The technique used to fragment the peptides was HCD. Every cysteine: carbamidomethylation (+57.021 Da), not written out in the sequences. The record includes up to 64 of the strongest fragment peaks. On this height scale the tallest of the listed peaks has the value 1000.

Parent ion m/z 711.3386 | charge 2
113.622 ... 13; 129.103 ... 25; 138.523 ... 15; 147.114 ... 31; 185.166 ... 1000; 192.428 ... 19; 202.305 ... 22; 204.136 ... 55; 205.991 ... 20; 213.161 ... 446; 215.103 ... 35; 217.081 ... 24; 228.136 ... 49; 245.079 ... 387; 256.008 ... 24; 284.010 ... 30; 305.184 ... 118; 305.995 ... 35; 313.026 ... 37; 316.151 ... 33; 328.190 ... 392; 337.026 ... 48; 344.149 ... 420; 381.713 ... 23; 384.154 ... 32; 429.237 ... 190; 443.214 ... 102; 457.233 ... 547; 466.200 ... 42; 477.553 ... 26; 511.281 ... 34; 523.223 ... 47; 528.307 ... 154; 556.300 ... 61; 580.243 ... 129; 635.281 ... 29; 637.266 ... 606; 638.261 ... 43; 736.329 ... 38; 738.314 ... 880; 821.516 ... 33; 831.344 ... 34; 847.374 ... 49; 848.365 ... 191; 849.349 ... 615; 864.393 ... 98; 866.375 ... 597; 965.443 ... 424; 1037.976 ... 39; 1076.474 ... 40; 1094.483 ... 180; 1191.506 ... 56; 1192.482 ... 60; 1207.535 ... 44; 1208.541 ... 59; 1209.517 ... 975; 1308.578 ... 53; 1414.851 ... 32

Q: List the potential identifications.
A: LVDEVQ[+0.9840]TGGGCTGK
Reliability: 99%
Competing matches: n/a

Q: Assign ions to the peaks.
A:
y1-H2O	129.103
y1	147.114
a2	185.166
y2	204.136
b2	213.161
internal-VD	215.103
internal-DE-CO	217.081
internal-DE	245.079
y3	305.184
b3	328.190
internal-VDE	344.149
a4	429.237
internal-VDEV	443.214
b4	457.233
a5	528.307
b5	556.300
y9-H2O	848.365
y9-NH3	849.349
y9	866.375
y10	965.443
y11-H2O	1076.474
y11	1094.483
y12-H2O	1191.506
y12-NH3	1192.482
y12	1209.517
y13	1308.578

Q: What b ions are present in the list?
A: b2, b3, b4 and b5.

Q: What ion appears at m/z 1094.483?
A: The ion observed at m/z 1094.483 is y11. It represents the last 11 residues (EVQTGGGCTGK), charge 1+.

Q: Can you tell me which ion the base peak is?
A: Assignment for m/z 185.166: a2, i.e. the first 2 residues (LV), charge 1+, minus CO.

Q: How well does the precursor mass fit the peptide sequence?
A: With a calculated m/z of 711.3325, the error comes to +8.6 ppm.